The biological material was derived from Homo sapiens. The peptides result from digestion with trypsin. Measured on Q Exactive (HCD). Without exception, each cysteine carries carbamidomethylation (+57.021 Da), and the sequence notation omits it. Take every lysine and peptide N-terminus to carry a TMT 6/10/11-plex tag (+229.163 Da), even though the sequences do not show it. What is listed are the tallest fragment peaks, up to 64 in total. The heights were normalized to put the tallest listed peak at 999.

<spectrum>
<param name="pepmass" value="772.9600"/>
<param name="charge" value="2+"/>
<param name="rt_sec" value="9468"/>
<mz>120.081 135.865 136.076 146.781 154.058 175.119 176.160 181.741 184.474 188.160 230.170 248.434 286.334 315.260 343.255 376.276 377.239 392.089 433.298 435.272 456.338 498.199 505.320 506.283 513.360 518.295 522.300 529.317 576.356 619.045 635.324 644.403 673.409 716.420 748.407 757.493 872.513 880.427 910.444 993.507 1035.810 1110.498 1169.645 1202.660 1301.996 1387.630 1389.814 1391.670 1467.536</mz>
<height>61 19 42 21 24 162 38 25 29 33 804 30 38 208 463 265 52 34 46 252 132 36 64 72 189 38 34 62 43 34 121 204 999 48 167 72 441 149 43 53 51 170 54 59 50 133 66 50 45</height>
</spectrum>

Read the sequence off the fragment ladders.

Precursor: m/z 772.9600; charge: 2+; neutral mass: 1543.905 Da.

y series, read from the C-terminus, beginning at water plus a proton (19.018):
y1 376.276: +357.258 = K(+229.16)
y2 505.320: +129.044 = E
y3 576.356: +71.036 = A
y4 673.409: +97.053 = P
y 1202.660: +529.251 = a stretch of undetermined residues
The last y ion falls 342.25 short of MH+, which corresponds to L/I with the terminal +229.16

From the N-terminus, the b series, with one proton (1.007) as its origin:
b1 343.255: +342.248 = L/I with the terminal +229.16
b2 456.338: +113.083 = L/I
b3 513.360: +57.022 = G
b4 644.403: +131.043 = M
b6 872.513: +228.110 = a gap that fits D + L/I, or E + V, or M + P (order open)
b 1169.645: +297.132 = a stretch of undetermined residues
From: last b ion; to: whole peptide (MH+ - H2O); difference: 357.26 = K(+229.16)

What the steps support is LLGM<228.110>PAEK; they leave the rest open. Mass does not tell L from I, so L stands for either.

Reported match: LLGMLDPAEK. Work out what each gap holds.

LD accounts for the 228.110 gap (calc. 228.111).
The whole peptide comes to 1543.905 Da, against 1543.905 measured.

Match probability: 0.99
Peak assignments:
* 230.170 = intact tag
* 315.260 = a1
* 343.255 = b1
* 376.276 = y1
* 456.338 = b2
* 505.320 = y2
* 513.360 = b3
* 576.356 = y3
* 644.403 = b4
* 673.409 = y4
* 872.513 = b6
* 1169.645 = b9
* 1202.660 = y9